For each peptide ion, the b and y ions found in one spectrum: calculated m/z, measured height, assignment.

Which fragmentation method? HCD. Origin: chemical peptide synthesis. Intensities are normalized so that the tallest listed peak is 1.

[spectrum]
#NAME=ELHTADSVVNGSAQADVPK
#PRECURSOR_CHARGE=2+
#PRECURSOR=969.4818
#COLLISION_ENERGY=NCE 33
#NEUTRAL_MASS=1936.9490
m/z | int | Ion
--- | --- | ---
147.113 | 0.23 | y(1)
244.166 | 1.00 | y(2)
343.234 | 0.11 | y(3)
380.193 | 0.52 | b(3)
481.241 | 0.16 | b(4)
529.298 | 0.13 | y(5)
552.278 | 0.10 | b(5)
667.305 | 0.17 | b(6)
754.337 | 0.12 | b(7)
848.418 | 0.12 | y(17)^2
853.405 | 0.12 | b(8)
872.447 | 0.14 | y(9)
952.473 | 0.22 | b(9)
986.490 | 0.16 | y(10)
1085.559 | 0.20 | y(11)
1271.659 | 0.12 | y(13)
1281.607 | 0.09 | b(13)
1386.686 | 0.09 | y(14)
1457.723 | 0.27 | y(15)
1558.771 | 0.20 | y(16)
1595.730 | 0.12 | b(16)

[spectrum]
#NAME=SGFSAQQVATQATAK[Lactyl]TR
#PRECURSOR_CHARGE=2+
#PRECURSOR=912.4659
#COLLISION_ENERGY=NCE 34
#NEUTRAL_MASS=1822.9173
m/z | int | Ion
--- | --- | ---
175.119 | 0.18 | y(1)
276.167 | 0.07 | y(2)
292.129 | 0.07 | b(3)
379.161 | 0.05 | b(4)
450.198 | 0.08 | b(5)
476.283 | 0.10 | y(3)
547.320 | 0.10 | y(4)
578.257 | 0.06 | b(6)
648.367 | 0.13 | y(5)
706.315 | 0.05 | b(7)
719.405 | 0.22 | y(6)
805.384 | 0.04 | b(8)
847.463 | 0.17 | y(7)
876.421 | 0.02 | b(9)
948.511 | 0.46 | y(8)
1019.548 | 1.00 | y(9)
1118.616 | 0.54 | y(10)
1246.675 | 0.47 | y(11)
1374.734 | 0.25 | y(12)
1445.771 | 0.05 | y(13)
1532.803 | 0.04 | y(14)

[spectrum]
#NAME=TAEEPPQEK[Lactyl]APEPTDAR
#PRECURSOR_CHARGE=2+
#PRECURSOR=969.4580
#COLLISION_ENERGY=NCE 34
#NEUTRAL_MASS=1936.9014
m/z | int | Ion
--- | --- | ---
173.092 | 0.18 | b(2)
175.119 | 0.16 | y(1)
246.156 | 0.44 | y(2)
302.135 | 0.10 | b(3)
431.177 | 0.04 | b(4)
528.230 | 0.04 | b(5)
559.283 | 0.31 | y(5)
705.847 | 0.10 | y(12)^2
754.373 | 1.00 | y(13)^2
785.379 | 0.46 | y(7)
856.416 | 0.28 | y(8)
1056.532 | 0.18 | y(9)
1153.537 | 0.04 | b(10)
1185.575 | 0.14 | y(10)
1313.633 | 0.05 | y(11)
1410.686 | 0.25 | y(12)
1507.739 | 0.33 | y(13)